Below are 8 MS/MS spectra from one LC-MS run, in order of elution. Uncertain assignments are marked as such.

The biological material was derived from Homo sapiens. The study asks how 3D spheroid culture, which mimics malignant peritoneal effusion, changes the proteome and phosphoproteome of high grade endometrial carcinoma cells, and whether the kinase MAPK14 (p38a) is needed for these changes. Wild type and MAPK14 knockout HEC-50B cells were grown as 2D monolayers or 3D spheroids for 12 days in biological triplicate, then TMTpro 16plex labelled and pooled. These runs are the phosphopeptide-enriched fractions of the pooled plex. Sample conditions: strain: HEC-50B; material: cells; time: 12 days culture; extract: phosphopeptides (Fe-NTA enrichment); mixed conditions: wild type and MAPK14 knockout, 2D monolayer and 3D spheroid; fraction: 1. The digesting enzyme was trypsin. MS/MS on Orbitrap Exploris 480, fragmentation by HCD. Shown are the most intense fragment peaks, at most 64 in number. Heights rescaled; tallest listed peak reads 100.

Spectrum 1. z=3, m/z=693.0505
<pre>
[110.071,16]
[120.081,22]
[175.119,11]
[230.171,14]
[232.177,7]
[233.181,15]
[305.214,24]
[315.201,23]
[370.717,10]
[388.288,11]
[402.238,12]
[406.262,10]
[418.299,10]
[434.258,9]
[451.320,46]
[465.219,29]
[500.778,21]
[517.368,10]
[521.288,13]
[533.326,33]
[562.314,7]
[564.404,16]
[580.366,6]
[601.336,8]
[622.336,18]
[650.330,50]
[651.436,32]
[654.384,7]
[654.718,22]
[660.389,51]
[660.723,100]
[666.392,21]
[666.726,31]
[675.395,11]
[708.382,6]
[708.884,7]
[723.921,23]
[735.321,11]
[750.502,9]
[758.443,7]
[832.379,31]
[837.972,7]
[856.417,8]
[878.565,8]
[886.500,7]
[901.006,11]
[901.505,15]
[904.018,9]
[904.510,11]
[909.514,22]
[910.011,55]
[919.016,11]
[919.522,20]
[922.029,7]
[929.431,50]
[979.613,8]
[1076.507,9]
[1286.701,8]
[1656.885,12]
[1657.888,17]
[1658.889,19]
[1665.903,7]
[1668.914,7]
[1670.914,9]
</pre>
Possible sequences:
1) [TMTpro]-LDGGRQS[Phospho]TGAVSLK[TMTpro], probability 0.99
Modifications: a TMTpro tag on the N-terminus, phosphorylation on S7 and a TMTpro tag on K14
Calculated monoisotopic mass: 2076.1226 Da
Mass error: +3.4 ppm
Intensity explained: 35%
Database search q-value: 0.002
Protein match: CDK5 and ABL1 enzyme substrate 1 (CABLES1, Q8TDN4)
Taxon: Homo sapiens
Observed mass: 2076.130 Da
Order not fixed by the main ion series: G3-R5, Q6-S7, G9-A10
Fragment assignments: tag ion at 305.214, b(5)++ at 402.238, b(1) at 418.299, y(1) at 451.320, b(7)-H3PO4++ at 500.778, b(2) at 533.326, y(2) at 564.404, y(3) at 651.436, parent-H3PO4+++ at 660.389, parent-H3PO4+++ 13C at 660.723, b(12)-H3PO4++ at 708.382, b(12)-H3PO4++ 13C at 708.884, y(12)-H3PO4++ at 723.921, y(4) at 750.502, y(6) at 878.565, y(7) at 979.613

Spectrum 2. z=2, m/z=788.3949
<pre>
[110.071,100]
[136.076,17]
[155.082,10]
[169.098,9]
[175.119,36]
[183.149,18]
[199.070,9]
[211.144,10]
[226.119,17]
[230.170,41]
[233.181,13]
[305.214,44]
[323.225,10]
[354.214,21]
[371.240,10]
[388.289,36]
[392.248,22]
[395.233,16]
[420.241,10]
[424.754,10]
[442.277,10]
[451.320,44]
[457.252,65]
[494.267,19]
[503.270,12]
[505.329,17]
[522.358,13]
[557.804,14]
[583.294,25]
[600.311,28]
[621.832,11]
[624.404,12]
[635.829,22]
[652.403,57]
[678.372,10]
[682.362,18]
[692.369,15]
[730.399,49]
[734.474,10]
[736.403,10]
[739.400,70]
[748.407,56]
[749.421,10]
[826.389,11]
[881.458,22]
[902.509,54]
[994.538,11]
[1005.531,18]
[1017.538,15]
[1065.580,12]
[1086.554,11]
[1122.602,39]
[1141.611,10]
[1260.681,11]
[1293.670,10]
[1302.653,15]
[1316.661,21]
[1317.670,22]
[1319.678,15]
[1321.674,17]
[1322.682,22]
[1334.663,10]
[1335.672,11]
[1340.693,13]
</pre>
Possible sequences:
1) [TMTpro]-SS[Phospho]DSYPLAPVR, probability 0.90
Modifications: a TMTpro tag on the N-terminus and phosphorylation on S2
Calculated monoisotopic mass: 1574.7666 Da
Mass error: +5.5 ppm
Intensity explained: 23%
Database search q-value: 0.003
Protein match: Rho GTPase-activating protein 29 (ARHGAP29, Q52LW3)
Taxon: Homo sapiens
Observed mass: 1574.775 Da
Order not fixed by the main ion series: S4-L7, P9-V10
Fragment assignments: Imm-Y at 136.076, y(1) at 175.119, tag ion at 305.214, y(3)-NH3 at 354.214, y(3) at 371.240, b(1) at 392.248, y(4) at 442.277, parent-H3PO4++ at 739.400, b(5)-H3PO4 at 826.389, y(8) at 902.509, y(9) at 1017.538, y(10)-H3PO4 at 1086.554

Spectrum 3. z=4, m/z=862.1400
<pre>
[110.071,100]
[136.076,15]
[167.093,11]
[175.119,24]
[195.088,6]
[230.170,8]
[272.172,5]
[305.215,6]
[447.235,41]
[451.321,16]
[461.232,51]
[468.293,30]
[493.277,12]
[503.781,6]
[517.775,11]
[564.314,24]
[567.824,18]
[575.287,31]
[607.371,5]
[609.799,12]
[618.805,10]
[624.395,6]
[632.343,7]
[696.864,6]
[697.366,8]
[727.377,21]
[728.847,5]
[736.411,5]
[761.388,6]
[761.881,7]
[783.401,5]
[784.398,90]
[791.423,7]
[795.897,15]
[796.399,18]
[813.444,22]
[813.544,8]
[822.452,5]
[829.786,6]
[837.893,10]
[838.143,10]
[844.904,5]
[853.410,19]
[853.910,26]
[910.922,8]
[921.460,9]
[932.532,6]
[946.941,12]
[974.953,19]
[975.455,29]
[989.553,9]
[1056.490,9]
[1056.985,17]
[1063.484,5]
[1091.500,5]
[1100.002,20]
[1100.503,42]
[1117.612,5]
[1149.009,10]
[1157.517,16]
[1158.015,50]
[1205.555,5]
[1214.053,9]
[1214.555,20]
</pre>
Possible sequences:
1) [TMTpro]-GMAYGHIDSYGADDS[Phospho]EEEGAGPVERPPVR, probability 0.99
Modifications: a TMTpro tag on the N-terminus and phosphorylation on S15
Calculated monoisotopic mass: 3444.5254 Da
Mass error: +1.6 ppm
Intensity explained: 77%
Protein match: E3 ubiquitin-protein ligase Praja-1 (PJA1, Q8NG27)
Taxon: Homo sapiens
Observed mass: 3444.531 Da
Order not fixed by the main ion series: G1-M2, Y10-G11, A12-S15, G19-E24, P26-V28
Fragment assignments: Imm-H at 110.071, Imm-Y at 136.076, int(GH-CO) at 167.093, y(1) at 175.119, int(GH) at 195.088, tag ion at 305.215, b(6)++ at 461.232, y(4) at 468.293, b(2) at 493.277, b(7)++ at 517.775, b(3) at 564.314, y(11)++ at 567.824, b(8)++ at 575.287, y(5)-NH3 at 607.371, b(9)-H2O++ at 609.799, b(9)++ at 618.805, y(5) at 624.395, y(12)++ at 632.343, y(13)++ at 696.864, y(13)++ 13C at 697.366, b(4) at 727.377, b(11)++ at 728.847, y(6)-NH3 at 736.411, y(14)++ at 761.388, b(5) at 784.398, y(15)-H3PO4++ at 795.897, y(15)-H3PO4++ 13C at 796.399, y(16)-H3PO4++ at 853.410, y(16)-H3PO4++ 13C at 853.910, y(17)-H3PO4++ at 910.922, b(6) at 921.460, y(8)-NH3 at 932.532, y(19)-H3PO4++ at 974.953, y(19)-H3PO4++ 13C at 975.455, y(9)-NH3 at 989.553, y(20)-H3PO4++ at 1056.490, y(20)-H3PO4++ 13C at 1056.985, y(21)-H3PO4++ at 1100.002, y(21)-H3PO4++ 13C at 1100.503, y(11)-NH3 at 1117.612, y(22)-H3PO4++ at 1157.517, y(23)-H3PO4++ at 1214.053, y(23)-H3PO4++ 13C at 1214.555

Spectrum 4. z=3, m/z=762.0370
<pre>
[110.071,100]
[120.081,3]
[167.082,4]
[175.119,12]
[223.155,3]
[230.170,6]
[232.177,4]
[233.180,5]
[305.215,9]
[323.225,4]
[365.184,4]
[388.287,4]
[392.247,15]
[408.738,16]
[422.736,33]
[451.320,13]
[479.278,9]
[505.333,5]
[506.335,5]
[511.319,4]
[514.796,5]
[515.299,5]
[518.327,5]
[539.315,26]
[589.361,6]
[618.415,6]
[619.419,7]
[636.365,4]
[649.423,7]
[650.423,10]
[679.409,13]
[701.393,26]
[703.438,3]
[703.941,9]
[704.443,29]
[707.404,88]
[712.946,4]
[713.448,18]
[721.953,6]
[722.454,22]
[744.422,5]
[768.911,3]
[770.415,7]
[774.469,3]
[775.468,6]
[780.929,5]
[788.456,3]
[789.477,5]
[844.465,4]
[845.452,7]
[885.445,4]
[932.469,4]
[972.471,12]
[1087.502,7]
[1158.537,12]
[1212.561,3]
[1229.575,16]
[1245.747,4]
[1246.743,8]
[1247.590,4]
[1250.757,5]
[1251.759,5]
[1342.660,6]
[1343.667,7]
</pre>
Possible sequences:
1) [TMTpro]-SFPAHLAADSDS[Phospho]PSTQLR, probability 0.95
Modifications: a TMTpro tag on the N-terminus and phosphorylation on S12
Calculated monoisotopic mass: 2283.0857 Da
Mass error: +1.5 ppm
Intensity explained: 61%
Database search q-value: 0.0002
Protein match: Ribosomal protein S6 kinase delta-1 (RPS6KC1, Q96S38)
Taxon: Homo sapiens
Observed mass: 2283.089 Da
Order not fixed by the main ion series: A8-S12, P13-L17
Fragment assignments: Imm-H at 110.071, Imm-F at 120.081, y(1) at 175.119, tag ion at 305.215, b(1) at 392.247, b(5)++ at 422.736, b(6)++ at 479.278, a(2) at 511.319, b(7)++ at 514.796, b(7)++ 13C at 515.299, b(2) at 539.315, b(3) at 636.365, a(4) at 679.409, y(6) at 701.393, b(4) at 707.404, y(7)-H3PO4 at 770.415, b(5) at 844.465, y(8)-H3PO4 at 885.445, y(9)-H3PO4 at 972.471, y(10)-H3PO4 at 1087.502, y(11)-H3PO4 at 1158.537, y(12)-H3PO4 at 1229.575, y(13)-H3PO4 at 1342.660, y(13)-H3PO4 13C at 1343.667

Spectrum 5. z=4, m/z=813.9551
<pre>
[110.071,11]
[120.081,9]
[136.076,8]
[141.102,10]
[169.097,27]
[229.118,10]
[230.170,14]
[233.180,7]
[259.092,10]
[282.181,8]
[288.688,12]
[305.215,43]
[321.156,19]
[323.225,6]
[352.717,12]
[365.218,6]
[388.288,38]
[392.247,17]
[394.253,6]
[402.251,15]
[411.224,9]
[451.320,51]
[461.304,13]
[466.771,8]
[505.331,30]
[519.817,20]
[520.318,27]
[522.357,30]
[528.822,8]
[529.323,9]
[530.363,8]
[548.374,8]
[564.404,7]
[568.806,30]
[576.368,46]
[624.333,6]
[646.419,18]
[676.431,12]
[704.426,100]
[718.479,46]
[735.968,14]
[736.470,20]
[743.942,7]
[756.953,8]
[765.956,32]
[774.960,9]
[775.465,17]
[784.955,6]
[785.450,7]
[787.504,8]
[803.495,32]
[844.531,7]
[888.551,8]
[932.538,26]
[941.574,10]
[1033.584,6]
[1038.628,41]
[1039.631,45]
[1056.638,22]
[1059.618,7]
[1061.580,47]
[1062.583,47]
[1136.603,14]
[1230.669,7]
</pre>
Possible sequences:
1) [TMTpro]-SLAQVEEPAIENVK[TMTpro]PPGS[Phospho]PVAK[TMTpro], probability 0.99
Modifications: a TMTpro tag on the N-terminus, a TMTpro tag on K14, phosphorylation on S18 and a TMTpro tag on K22
Calculated monoisotopic mass: 3251.7988 Da
Mass error: -2.3 ppm
Intensity explained: 72%
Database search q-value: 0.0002
Protein match: DNA helicase MCM9 (MCM9, Q9NXL9)
Taxon: Homo sapiens
Observed mass: 3251.791 Da
Order not fixed by the main ion series: P8-V13, P15-S18, P19-V20
Fragment assignments: int(PA-CO) at 141.102, int(PA) at 169.097, int(VE) at 229.118, int(EE) at 259.092, int(PAI) at 282.181, tag ion at 305.215, b(1) at 392.247, y(5)-H3PO4++ at 394.253, int(EPAI) at 411.224, y(1) at 451.320, b(2) at 505.331, y(8)-H3PO4++ at 519.817, y(2) at 522.357, int(K[TMTpro]P) at 530.363, a(3) at 548.374, y(8)++ at 568.806, b(3) at 576.368, int(PAIENV) at 624.333, int(NVK[TMTpro]) at 646.419, a(4) at 676.431, b(4) at 704.426, y(4) at 718.479, y(9)-H3PO4++ at 735.968, y(9)-H3PO4++ 13C at 736.470, int(ENVK[TMTpro]) at 775.465, y(9)++ at 784.955, y(9)++ 13C at 785.450, y(5)-H3PO4 at 787.504, b(5) at 803.495, b(6) at 932.538, y(7)-H3PO4 at 941.574, a(7) at 1033.584, y(8)-H3PO4 at 1038.628, y(8)-H3PO4 13C at 1039.631, b(7) at 1061.580, b(7) 13C at 1062.583, y(8) at 1136.603

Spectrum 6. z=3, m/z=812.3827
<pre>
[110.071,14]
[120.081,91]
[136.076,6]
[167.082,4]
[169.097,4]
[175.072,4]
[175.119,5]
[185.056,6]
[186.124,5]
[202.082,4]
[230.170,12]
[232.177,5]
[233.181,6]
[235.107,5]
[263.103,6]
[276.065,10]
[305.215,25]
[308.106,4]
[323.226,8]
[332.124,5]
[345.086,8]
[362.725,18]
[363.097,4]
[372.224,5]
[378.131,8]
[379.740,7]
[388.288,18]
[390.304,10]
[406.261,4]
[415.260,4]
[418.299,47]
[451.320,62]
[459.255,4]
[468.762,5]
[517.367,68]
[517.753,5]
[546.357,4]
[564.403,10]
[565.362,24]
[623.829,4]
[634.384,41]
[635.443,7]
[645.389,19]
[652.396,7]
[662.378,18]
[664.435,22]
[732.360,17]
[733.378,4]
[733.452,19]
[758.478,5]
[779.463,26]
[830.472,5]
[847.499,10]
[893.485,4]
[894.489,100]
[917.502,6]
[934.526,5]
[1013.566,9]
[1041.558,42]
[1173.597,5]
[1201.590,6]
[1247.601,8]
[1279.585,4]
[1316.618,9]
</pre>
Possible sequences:
1) [TMTpro]-LVFDDFC[Carbamidomethyl]DSSNVS[Phospho]NK[TMTpro], probability 0.99
Modifications: a TMTpro tag on the N-terminus, carbamidomethylation on C7, phosphorylation on S13 and a TMTpro tag on K15
Calculated monoisotopic mass: 2434.1373 Da
Mass error: -4.5 ppm
Intensity explained: 73%
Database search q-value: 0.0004
Protein match: ORC ubiquitin ligase 1 (OBI1, Q5W0B1)
Taxon: Homo sapiens
Observed mass: 2434.126 Da
Order not fixed by the main ion series: S9-V12
Fragment assignments: Imm-F at 120.081, int(SS) at 175.072, int(SN) at 202.082, int(FD-CO) at 235.107, int(FD) at 263.103, int(C[Carbamidomethyl]D) at 276.065, tag ion at 305.215, int(FC[Carbamidomethyl]) at 308.106, int(C[Carbamidomethyl]DS-H2O) at 345.086, int(C[Carbamidomethyl]DS) at 363.097, int(FDD) at 378.131, a(1) at 390.304, b(1) at 418.299, y(1) at 451.320, b(2) at 517.367, y(2) at 565.362, y(3)-H3PO4 at 634.384, b(3) at 664.435, y(3) at 732.360, y(4)-H3PO4 at 733.452, b(4) at 779.463, y(5)-H3PO4 at 847.499, b(5) at 894.489, y(6)-H3PO4 at 934.526, a(6) at 1013.566, b(6) at 1041.558, a(7) at 1173.597, b(7) at 1201.590, b(8) at 1316.618

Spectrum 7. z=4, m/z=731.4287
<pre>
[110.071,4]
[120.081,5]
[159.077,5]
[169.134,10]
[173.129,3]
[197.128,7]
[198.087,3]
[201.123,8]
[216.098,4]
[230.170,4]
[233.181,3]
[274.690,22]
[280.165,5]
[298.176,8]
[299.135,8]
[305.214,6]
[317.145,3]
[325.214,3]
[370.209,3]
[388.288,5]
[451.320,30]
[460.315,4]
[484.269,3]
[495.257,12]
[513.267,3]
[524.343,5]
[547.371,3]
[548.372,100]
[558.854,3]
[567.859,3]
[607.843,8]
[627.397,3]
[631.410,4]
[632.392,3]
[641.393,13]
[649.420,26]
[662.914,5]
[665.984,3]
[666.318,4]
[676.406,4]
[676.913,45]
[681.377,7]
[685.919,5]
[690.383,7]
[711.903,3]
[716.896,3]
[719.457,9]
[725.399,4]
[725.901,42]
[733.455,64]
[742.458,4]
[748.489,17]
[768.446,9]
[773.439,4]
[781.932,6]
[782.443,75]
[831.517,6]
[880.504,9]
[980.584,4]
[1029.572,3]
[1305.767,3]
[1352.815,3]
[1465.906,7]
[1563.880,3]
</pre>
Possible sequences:
1) [TMTpro]-K[TMTpro]LS[Phospho]QSFALPVTGGTVVTPK[TMTpro], probability 0.98
Modifications: a TMTpro tag on the N-terminus, a TMTpro tag on K1, phosphorylation on S3 and a TMTpro tag on K19
Calculated monoisotopic mass: 2921.6813 Da
Mass error: +1.5 ppm
Intensity explained: 84%
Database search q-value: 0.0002
Protein match: RUN domain-containing protein 1 (RUNDC1, Q96C34)
Taxon: Homo sapiens
Observed mass: 2921.686 Da
Order not fixed by the main ion series: K1-F6, P9-V10, T11-V15
Fragment assignments: Imm-F at 120.081, int(TG) at 159.077, int(PV-CO) at 169.134, int(VT-CO) at 173.129, int(PV) at 197.128, int(QS-H2O) at 198.087, int(VT) at 201.123, int(QS) at 216.098, y(2)++ at 274.690, int(PVT-H2O) at 280.165, int(PVT) at 298.176, tag ion at 305.214, int(TGGT) at 317.145, y(3)++ at 325.214, y(1) at 451.320, b(3)-H3PO4++ at 460.315, int(PVTGGT) at 513.267, b(4)-H3PO4++ at 524.343, y(2) at 548.372, b(5)-H3PO4++ at 567.859, b(5)-H2O++ at 607.843, y(3)-H2O at 631.410, y(3)-NH3 at 632.392, b(6)-H3PO4++ at 641.393, y(3) at 649.420, b(7)-H3PO4++ at 676.913, b(6)-H2O++ at 681.377, b(6)++ at 690.383, b(7)-H2O++ at 716.896, b(7)++ at 725.901, b(8)-H3PO4++ at 733.455, y(4) at 748.489, b(8)-H2O++ at 773.439, b(8)++ at 782.443, b(10)-H3PO4++ at 831.517, b(10)++ at 880.504, b(14)-H2O++ at 1029.572, b(7)-H3PO4 at 1352.815, b(8)-H3PO4 at 1465.906, b(8) at 1563.880

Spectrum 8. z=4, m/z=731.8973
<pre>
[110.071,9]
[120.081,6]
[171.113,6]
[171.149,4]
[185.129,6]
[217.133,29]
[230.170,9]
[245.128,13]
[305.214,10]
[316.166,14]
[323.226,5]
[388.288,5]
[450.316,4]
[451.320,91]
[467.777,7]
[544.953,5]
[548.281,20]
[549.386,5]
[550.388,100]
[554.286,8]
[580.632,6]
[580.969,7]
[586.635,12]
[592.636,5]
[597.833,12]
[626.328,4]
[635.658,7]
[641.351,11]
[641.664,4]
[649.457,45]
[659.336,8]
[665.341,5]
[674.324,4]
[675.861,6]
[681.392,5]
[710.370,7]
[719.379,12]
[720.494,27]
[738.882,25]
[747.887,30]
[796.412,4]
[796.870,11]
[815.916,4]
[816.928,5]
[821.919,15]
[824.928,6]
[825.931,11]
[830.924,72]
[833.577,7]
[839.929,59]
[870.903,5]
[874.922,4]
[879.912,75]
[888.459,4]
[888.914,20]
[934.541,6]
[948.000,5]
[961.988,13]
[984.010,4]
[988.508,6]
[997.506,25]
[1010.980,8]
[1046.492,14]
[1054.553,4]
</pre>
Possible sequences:
1) [TMTpro]-TFGAPRPYSS[Phospho]SGPSPFALAVVK[TMTpro], probability 0.75
2) [TMTpro]-TFGAPRPYS[Phospho]SSGPSPFALAVVK[TMTpro], probability 0.15
3) [TMTpro]-TFGAPRPYSSS[Phospho]GPSPFALAVVK[TMTpro], probability 0.10
Localization is not certain.
Protein match: Cordon-bleu protein-like 1 (COBLL1, Q53SF7)
Taxon: Homo sapiens
Observed mass: 2923.560 Da
Fragment assignments, taking the likeliest candidate: Imm-F at 120.081, int(AV) at 171.113, int(AL) at 185.129, int(PF-CO) at 217.133, int(PF) at 245.128, tag ion at 305.214, int(PFA) at 316.166, y(1) at 451.320, b(6)++ at 467.777, y(2) at 550.388, b(8)++ at 597.833, b(9)++ at 641.351, y(3) at 649.457, b(10)-H3PO4++ at 675.861, b(4) at 681.392, b(11)-H3PO4++ at 719.379, y(4) at 720.494, b(12)-H3PO4++ at 747.887, b(13)-H3PO4++ at 796.412, b(12)++ at 796.870, y(5) at 833.577, b(14)-H3PO4++ at 839.929, b(14)-H2O++ at 879.912, b(15)-H3PO4++ at 888.459, b(14)++ at 888.914, b(6) at 934.541, b(16)-H3PO4++ at 961.988, b(17)-H3PO4++ at 997.506, b(16)++ at 1010.980, b(17)++ at 1046.492